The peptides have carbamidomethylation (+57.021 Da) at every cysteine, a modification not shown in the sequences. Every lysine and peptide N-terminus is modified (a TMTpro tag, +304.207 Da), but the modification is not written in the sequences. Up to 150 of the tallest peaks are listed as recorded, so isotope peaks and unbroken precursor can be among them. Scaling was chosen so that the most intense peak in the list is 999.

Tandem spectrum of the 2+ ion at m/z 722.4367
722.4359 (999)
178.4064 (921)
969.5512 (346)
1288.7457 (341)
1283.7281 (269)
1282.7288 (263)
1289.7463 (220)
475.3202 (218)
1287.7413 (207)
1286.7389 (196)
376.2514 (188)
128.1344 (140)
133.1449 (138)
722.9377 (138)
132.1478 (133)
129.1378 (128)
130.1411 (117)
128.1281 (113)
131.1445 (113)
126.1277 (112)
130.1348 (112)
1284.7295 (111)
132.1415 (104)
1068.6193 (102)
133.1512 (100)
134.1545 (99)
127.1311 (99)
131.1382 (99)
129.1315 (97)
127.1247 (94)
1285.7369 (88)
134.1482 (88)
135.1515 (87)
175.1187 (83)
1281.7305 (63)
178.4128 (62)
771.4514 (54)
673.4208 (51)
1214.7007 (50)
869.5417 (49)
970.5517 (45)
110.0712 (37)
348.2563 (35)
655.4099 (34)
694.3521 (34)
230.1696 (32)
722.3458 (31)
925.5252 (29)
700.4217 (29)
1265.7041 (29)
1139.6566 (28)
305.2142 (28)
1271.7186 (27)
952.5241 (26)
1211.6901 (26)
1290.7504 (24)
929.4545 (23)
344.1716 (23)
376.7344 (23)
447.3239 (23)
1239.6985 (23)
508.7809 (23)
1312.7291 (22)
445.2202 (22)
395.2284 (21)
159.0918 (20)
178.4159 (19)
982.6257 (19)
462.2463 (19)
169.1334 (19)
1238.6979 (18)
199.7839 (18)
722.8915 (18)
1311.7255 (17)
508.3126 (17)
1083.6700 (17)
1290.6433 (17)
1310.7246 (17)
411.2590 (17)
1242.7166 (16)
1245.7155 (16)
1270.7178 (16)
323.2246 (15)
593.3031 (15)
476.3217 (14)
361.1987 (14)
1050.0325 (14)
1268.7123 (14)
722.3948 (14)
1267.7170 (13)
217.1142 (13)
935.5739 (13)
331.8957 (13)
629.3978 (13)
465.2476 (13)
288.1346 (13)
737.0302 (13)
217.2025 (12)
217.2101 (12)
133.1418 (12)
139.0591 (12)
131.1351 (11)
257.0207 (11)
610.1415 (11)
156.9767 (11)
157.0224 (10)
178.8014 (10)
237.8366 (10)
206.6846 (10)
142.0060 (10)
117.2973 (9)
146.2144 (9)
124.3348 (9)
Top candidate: AVPTPVITWR - 99%
Modifications: only the fixed ones | Precursor error: +1.3 ppm | Intensity explained: 55% | Backbone bonds with an ion: 7 of 9 | Neutral mass: 1442.859 Da | Residues the ladder does not order: P3-T4, P5-V6
Annotation:
reporter: 126.1277
reporter: 127.1247
reporter: 127.1311
reporter: 128.1281
reporter: 128.1344
reporter: 129.1315
reporter: 129.1378
reporter: 130.1348
reporter: 130.1411
reporter: 131.1351
reporter: 131.1382
reporter: 131.1445
reporter: 132.1415
reporter: 132.1478
reporter: 133.1418
reporter: 133.1449
reporter: 133.1512
reporter: 134.1482
reporter: 134.1545
reporter: 135.1515
immonium W: 159.0918
y1: 175.1187
intact tag: 305.2142
y2-NH3: 344.1716
a1: 348.2563
y2: 361.1987
b1: 376.2514
internal-VPTP: 395.2284
internal-TPVI: 411.2590
y3-NH3: 445.2202
a2: 447.3239
y3: 462.2463
b2: 475.3202
b2 M+1: 476.3217
internal-PTPVI: 508.3126
b4-H2O: 655.4099
b4: 673.4208
precursor++: 722.4359
precursor++ M+1: 722.9377
y6: 771.4514
b6: 869.5417
y8-NH3: 952.5241
y8: 969.5512
y8 M+1: 970.5517
b7: 982.6257
y9: 1068.6193
b8: 1083.6700

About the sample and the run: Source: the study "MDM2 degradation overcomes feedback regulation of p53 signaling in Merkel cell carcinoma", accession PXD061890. Biological source: Homo sapiens. Proteolysis: trypsin. Run on Orbitrap Fusion Lumos, fragmented with HCD.